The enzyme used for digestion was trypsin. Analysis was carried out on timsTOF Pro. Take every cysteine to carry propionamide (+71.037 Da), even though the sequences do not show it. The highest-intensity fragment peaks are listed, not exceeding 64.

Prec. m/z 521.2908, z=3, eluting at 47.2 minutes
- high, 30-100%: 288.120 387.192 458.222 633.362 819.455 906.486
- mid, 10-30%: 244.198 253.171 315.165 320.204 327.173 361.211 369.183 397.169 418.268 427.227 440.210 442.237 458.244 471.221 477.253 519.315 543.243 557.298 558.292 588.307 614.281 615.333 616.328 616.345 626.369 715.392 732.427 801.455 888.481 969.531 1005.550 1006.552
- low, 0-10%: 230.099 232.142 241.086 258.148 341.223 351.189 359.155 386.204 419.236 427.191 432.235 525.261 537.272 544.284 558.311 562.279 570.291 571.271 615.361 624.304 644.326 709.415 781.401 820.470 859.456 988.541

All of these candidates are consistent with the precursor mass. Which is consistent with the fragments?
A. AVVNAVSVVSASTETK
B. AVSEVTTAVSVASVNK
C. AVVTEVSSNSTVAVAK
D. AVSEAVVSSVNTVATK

D. Tally of matched b and y ions: 0 for A, 2 for B, 0 for C and 11 for D.

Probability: 0.99
Peak identities: 418.268 is y4 | 519.315 is y5 | 633.362 is y6 | 732.427 is y7 | 819.455 is y8 | 906.486 is y9 | 1005.550 is y10 | 258.148 is b3 | 387.192 is b4 | 458.222 is b5 | 557.298 is b6 | 616.328 is y6-NH3 | 715.392 is y7-NH3 | 801.455 is y8-H2O | 888.481 is y9-H2O | 988.541 is y10-NH3 | 369.183 is b4-H2O | 440.210 is b5-H2O | 288.120 is int. SEA | 315.165 is int. VNT | 386.204 is int. NTVA